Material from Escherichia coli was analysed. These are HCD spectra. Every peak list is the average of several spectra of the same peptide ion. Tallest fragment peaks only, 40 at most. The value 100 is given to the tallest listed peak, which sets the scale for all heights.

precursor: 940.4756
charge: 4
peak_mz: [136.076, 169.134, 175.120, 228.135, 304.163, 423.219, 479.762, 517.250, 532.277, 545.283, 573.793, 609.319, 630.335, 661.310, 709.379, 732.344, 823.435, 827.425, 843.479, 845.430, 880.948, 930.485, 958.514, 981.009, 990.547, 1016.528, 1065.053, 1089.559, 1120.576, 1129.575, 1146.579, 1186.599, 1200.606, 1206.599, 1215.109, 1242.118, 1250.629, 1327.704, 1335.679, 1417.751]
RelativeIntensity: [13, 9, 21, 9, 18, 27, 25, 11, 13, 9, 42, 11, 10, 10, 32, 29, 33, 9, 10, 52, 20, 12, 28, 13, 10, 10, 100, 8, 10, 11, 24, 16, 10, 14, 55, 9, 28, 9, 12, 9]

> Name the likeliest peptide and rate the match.
GHHTDIAIIMGLAGNEPATVDIDSIPGFIRDVEER
Probability: 0.99

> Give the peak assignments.
m/z 1065.053: y19++
m/z 1215.109: b24++
m/z 845.430: b8
m/z 573.793: b11++
m/z 823.435: y14++
m/z 709.379: y12++
m/z 732.344: b7
m/z 1250.629: y23++
m/z 958.514: b9
m/z 423.219: b8++
m/z 479.762: b9++
m/z 1146.579: b11
m/z 175.120: y1
m/z 880.948: y15++
m/z 304.163: y2
m/z 1186.599: y21++
m/z 532.277: y4
m/z 981.009: y17++
m/z 1335.679: y25++
m/z 930.485: y16++
m/z 1129.575: y20++
m/z 609.319: y10++
m/z 630.335: b12++
m/z 1120.576: y9
m/z 1200.606: y10-NH3
m/z 1016.528: y18++
m/z 661.310: b6
m/z 1417.751: y12
m/z 545.283: b10++
m/z 1242.118: y23-NH3++
m/z 827.425: b8-H2O
m/z 1089.559: b10